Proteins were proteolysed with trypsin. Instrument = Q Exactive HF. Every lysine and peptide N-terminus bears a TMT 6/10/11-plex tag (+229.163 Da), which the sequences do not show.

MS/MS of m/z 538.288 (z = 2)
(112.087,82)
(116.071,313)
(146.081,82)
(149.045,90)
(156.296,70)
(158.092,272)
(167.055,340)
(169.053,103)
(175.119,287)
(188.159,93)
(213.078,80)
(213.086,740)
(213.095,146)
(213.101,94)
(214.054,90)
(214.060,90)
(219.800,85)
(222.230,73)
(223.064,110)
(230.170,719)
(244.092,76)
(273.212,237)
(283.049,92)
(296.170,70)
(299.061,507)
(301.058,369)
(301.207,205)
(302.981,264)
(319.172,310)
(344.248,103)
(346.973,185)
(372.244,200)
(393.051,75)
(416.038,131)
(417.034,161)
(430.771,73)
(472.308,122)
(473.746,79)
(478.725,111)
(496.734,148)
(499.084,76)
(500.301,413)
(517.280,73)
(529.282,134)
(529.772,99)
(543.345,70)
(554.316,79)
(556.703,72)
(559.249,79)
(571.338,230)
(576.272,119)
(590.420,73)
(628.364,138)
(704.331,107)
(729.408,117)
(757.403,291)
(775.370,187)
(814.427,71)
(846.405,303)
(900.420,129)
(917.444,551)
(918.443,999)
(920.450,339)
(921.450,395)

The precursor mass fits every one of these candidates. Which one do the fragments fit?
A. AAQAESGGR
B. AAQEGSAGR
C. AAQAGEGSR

Answer: C
How many b and y ions match? 8 for A, 7 for B and 12 for C.

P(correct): 0.99
Annotated peaks: 230.170 [intact tag] | 500.301 [b3] | 319.172 [y3] | 757.403 [b6] | 175.119 [y1] | 158.092 [y1-NH3] | 273.212 [a1] | 571.338 [b4] | 301.207 [b1] | 372.244 [b2] | 775.370 [y8] | 628.364 [b5] | 529.282 [parent-H2O++] | 472.308 [a3] | 576.272 [y6] | 729.408 [a6] | 704.331 [y7] | 344.248 [a2] | 529.772 [parent-NH3++] | 112.087 [immonium R-NH3] | 559.249 [y6-NH3] | 554.316 [b4-NH3] | 244.092 [int(GEG)] | 814.427 [b7] | 543.345 [a4]